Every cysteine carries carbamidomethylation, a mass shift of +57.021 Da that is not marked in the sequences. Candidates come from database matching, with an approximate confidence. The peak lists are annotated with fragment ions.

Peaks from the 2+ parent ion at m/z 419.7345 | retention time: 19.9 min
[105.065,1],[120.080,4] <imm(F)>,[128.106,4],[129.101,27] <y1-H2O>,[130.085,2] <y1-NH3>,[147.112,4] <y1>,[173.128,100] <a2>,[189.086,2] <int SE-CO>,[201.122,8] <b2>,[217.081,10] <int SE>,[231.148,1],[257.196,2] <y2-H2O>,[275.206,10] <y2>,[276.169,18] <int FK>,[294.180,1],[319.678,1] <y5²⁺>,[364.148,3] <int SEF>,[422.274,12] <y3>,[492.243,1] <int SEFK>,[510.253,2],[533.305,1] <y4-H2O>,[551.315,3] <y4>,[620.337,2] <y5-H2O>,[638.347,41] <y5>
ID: SISEFKK [99%]
Molecular formula: C38H63N9O12
Monoisotopic mass: 837.4596 Da
Precursor mass error: -6.2 ppm
Intensity explained: 96%
Bonds covered: 5 of 6
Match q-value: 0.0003
Source protein: TIGR02757 family protein (Fjoh_2453, A5FH34)
Residues: 134-140
Taxon: Flavobacterium johnsoniae
Precursor neutral mass: 837.454 Da
Stretches of unproven order: S1-I2

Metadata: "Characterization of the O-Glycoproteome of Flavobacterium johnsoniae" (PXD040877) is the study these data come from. The origin of the sample is Flavobacterium johnsoniae UW101. The study characterises the O-glycoproteome of the gliding Bacteroidota bacterium Flavobacterium johnsoniae, identifying glycosylation sites and the major glycan structure. Cells were fractionated into membrane (cell envelope), soluble and culture fluid fractions. Each fraction was separated by SDS-PAGE into 12 bands and analysed. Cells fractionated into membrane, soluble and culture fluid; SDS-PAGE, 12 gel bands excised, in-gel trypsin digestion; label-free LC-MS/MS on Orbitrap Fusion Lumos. Sample details: strain: UW101; material: soluble fraction; extract: SDS-PAGE gel bands, trypsin digest. Cleaved with trypsin. Spectra were acquired on Orbitrap Fusion Lumos.